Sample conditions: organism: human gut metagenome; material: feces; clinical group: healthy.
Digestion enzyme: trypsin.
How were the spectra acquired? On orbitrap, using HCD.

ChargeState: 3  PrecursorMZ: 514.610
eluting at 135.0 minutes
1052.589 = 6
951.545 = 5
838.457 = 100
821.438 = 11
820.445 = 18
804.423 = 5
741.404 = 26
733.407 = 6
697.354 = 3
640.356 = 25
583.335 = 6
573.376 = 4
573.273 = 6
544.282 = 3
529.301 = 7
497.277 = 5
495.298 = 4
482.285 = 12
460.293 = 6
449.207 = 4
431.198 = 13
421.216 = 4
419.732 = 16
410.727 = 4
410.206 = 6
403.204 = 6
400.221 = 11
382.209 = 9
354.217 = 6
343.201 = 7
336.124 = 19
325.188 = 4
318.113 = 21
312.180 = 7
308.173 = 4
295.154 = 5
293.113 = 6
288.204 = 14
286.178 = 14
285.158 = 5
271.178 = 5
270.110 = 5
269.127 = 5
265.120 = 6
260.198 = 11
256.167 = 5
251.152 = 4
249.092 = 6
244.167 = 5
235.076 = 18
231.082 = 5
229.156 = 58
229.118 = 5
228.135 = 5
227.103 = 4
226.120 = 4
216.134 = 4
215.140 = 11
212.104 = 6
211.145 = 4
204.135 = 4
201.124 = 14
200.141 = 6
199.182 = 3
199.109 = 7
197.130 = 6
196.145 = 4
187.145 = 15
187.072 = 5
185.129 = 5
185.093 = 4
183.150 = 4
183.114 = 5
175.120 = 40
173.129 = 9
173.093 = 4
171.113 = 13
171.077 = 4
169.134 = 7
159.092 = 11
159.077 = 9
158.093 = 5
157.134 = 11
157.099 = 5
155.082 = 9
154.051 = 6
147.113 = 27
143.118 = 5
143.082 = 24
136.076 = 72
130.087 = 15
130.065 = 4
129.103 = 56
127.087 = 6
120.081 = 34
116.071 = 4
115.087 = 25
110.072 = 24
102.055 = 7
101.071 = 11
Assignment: AALSM[+15.9949]TIPTGTGIHR
Confidence: firm, 99%
PTMs: oxidation on M5
Intensity explained: 37%
Bond coverage: 12 of 14
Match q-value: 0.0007
Neutral mass: 1540.808 Da
Residues the ladder does not order: G12-I13
Annotated peaks: 110.072 -> imm H, 115.087 -> a2, 143.082 -> b2, 158.093 -> y1-NH3, 175.120 -> y1, 256.167 -> b3, 295.154 -> y2-NH3, 308.173 -> int GIH, 312.180 -> y2, 318.113 -> int SM[+15.9949]T-H2O, 325.188 -> b4-H2O, 336.124 -> int SM[+15.9949]T, 343.201 -> b4, 410.727 -> y8-H2O^2, 419.732 -> y8^2, 449.207 -> int LSM[+15.9949]T, 482.285 -> y4, 573.273 -> b6-H2O, 583.335 -> y5, 640.356 -> y6, 741.404 -> y7, 820.445 -> y8-H2O, 821.438 -> y8-NH3, 838.457 -> y8, 951.545 -> y9, 1052.589 -> y10